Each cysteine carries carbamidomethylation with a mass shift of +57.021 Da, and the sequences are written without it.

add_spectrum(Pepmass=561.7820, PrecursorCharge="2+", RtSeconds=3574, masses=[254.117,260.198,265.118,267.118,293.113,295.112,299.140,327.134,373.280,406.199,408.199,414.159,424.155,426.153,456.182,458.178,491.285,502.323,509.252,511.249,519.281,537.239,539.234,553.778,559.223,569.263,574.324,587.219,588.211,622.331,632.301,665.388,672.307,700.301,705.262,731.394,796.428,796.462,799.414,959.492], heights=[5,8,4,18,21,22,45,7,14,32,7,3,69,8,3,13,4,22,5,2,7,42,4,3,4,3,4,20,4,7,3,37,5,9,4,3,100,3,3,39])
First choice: YYMYELLK - 99%
Modifications: none; Formula: C55H79N9O14S; Calculated mass: 1121.5467 Da; Error: +2.4 ppm; Matched intensity: 84%; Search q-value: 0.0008; Observed mass: 1121.549 Da; Order not shown by the fragments: L7-K8
Peak labels:
260.198: y(2)
265.118: internal YE-CO
267.118: internal YM-CO
293.113: internal YE
295.112: internal YM
299.140: a(2)
327.134: b(2)
373.280: y(3)
406.199: internal YEL
424.155: internal MYE
458.178: b(3)
502.323: y(4)
519.281: internal YELL
537.239: internal MYEL
587.219: internal YMYE
665.388: y(5)
796.428: y(6)
959.492: y(7)

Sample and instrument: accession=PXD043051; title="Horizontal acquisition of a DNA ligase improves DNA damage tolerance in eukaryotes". Species: Adineta vaga. Sample details: material: whole animal soluble protein extract. Cleaved with trypsin. Acquisition instrument: timsTOF Pro.